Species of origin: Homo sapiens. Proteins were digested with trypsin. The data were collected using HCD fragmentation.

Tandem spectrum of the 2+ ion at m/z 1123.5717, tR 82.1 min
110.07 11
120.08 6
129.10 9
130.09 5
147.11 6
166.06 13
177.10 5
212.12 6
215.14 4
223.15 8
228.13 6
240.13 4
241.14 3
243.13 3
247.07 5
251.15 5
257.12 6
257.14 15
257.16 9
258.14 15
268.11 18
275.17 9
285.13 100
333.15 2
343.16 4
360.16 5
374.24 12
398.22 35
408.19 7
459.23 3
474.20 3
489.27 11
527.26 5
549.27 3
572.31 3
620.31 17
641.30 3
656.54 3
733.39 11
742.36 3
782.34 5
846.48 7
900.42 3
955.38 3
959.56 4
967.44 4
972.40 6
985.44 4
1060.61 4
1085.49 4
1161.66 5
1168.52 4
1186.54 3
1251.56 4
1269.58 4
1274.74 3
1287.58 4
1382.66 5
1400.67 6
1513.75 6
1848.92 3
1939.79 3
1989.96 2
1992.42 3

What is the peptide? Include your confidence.
FHIENTDDLTTLIIMDVQK
Conf.: 99%
Not ruled out: n/a

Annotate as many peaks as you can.
110.07 (H immonium); 120.08 (F immonium); 129.10 (y1-H2O); 130.09 (y1-NH3); 147.11 (y1); 215.14 (internal-LT); 223.15 (internal-HI-CO); 228.13 (internal-VQ); 243.13 (internal-IE); 247.07 (internal-MD); 251.15 (internal-HI); 257.14 (a2); 257.16 (y2-H2O); 258.14 (y2-NH3); 275.17 (y2); 285.13 (b2); 343.16 (internal-DVQ); 360.16 (internal-IMD); 374.24 (y3); 398.22 (b3); 459.23 (internal-IMDV); 474.20 (internal-MDVQ); 489.27 (y4); 527.26 (b4); 620.31 (y5); 641.30 (b5); 733.39 (y6); 742.36 (b6); 846.48 (y7); 955.38 (b8-NH3); 959.56 (y8); 972.40 (b8); 1060.61 (y9); 1085.49 (b9); 1161.66 (y10); 1168.52 (b10-H2O); 1186.54 (b10); 1269.58 (b11-H2O); 1274.74 (y11); 1287.58 (b11); 1382.66 (b12-H2O); 1400.67 (b12); 1513.75 (b13); 1848.92 (y16)

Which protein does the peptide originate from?
Titin (TTN, Q8WZ42), residues 34304 to 34322.